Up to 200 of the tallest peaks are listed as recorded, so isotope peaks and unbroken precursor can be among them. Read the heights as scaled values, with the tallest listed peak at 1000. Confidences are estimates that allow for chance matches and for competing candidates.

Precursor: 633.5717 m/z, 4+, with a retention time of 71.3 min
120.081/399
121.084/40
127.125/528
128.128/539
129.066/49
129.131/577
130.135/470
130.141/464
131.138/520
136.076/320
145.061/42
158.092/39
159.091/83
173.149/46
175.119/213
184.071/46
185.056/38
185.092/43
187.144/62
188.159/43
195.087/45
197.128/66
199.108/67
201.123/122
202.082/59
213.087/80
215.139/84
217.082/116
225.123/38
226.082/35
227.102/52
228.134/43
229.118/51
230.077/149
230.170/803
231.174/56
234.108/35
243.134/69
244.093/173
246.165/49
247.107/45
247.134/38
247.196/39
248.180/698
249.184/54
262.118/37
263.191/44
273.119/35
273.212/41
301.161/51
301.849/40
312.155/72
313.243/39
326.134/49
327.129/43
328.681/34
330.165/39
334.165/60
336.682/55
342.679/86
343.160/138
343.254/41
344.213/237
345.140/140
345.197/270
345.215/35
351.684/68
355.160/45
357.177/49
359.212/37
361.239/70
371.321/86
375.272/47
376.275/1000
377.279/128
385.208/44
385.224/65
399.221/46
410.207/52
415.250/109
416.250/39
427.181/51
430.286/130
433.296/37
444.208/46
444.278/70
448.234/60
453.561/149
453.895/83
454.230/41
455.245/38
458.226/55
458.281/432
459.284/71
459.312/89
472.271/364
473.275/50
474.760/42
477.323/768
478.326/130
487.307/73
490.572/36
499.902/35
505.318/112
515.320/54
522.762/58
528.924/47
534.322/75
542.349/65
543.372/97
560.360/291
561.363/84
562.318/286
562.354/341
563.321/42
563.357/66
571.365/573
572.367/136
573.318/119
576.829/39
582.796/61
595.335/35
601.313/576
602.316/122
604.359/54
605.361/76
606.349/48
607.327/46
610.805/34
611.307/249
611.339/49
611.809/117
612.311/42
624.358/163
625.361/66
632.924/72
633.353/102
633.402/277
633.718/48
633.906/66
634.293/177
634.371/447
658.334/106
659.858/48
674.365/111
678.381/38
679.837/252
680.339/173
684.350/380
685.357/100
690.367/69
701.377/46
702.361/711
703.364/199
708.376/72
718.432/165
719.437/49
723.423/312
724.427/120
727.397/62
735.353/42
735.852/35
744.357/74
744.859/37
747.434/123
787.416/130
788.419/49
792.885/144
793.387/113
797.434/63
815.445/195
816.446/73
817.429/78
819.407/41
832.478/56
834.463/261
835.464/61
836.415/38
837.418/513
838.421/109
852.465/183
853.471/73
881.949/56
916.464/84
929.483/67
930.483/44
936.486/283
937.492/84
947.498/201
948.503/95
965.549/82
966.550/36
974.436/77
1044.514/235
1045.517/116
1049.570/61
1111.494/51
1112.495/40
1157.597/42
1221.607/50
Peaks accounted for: 376.275 (y1) | 477.323 (y2) | 624.358 (y3) | 787.416 (y4) | 916.464 (y5) | 344.213 (b1) | 472.271 (b2) | 601.313 (b3) | 702.361 (b4) | 815.445 (b5) | 929.483 (b6) | 1044.514 (b7) | 1157.597 (b8) | 459.312 (y2-H2O) | 560.360 (y3-CH4SO) | 606.349 (y3-H2O) | 607.327 (y3-NH3) | 723.423 (y4-CH4SO) | 385.208 (y4-H2O 2+) | 852.465 (y5-CH4SO) | 965.549 (y6-CH4SO) | 792.885 (y11-H2O 2+) | 455.245 (b2-NH3) | 684.350 (b4-H2O) | 797.434 (b5-H2O) | 444.278 (a2) | 573.318 (a3) | 674.365 (a4) | 312.155 (DLT-H2O internal) | 330.165 (DLT internal) | 343.160 (IND internal) | 444.208 (TIND internal) | 458.226 (ETIN internal) | 136.076 (Y immonium) | 230.170 (intact tag) | 127.125 (reporter) | 128.128 (reporter) | 129.131 (reporter) | 130.135 (reporter) | 130.141 (reporter) | 131.138 (reporter) | 231.174 (intact tag isotope) | 345.215 (b1 isotope) | 377.279 (y1 isotope) | 473.275 (b2 isotope) | 478.326 (y2 isotope) | 561.363 (y3-CH4SO isotope) | 602.316 (b3 isotope) | 625.361 (y3 isotope) | 685.357 (b4-H2O isotope) | 703.364 (b4 isotope) | 724.427 (y4-CH4SO isotope) | 788.419 (y4 isotope) | 793.387 (y11-H2O 2+ isotope) | 816.446 (b5 isotope) | 853.471 (y5-CH4SO isotope) | 930.483 (b6 isotope) | 966.550 (y6-CH4SO isotope) | 1045.517 (b7 isotope)
Interpretation: [TMT6plex]-NQETINDLTDQ[Deamidated]LEYM[Oxidation]TK[TMT6plex]
Estimated probability: 60%
Not ruled out: [TMT6plex]-NQETINDLTDQLEYM[Oxidation]TK[TMT6plex] via the M+1 peak (confidence 30%)
The 1 Da shift has two readings: isotope or deamidation.
Protein match: Paramyosin (A0A286QYA2); Location: 118-134; Observed mass: 2530.258 Da

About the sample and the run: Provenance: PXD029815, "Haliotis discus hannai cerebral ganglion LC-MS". The sample comes from Haliotis discus hannai. Recorded for this sample: run type: fraction series; material: cerebral ganglion; time of day: 00:00 (group D) and 12:00 (group L) mixed in TMT set. For digestion, trypsin was used. Instrument = LTQ FT; fragmentation = HCD.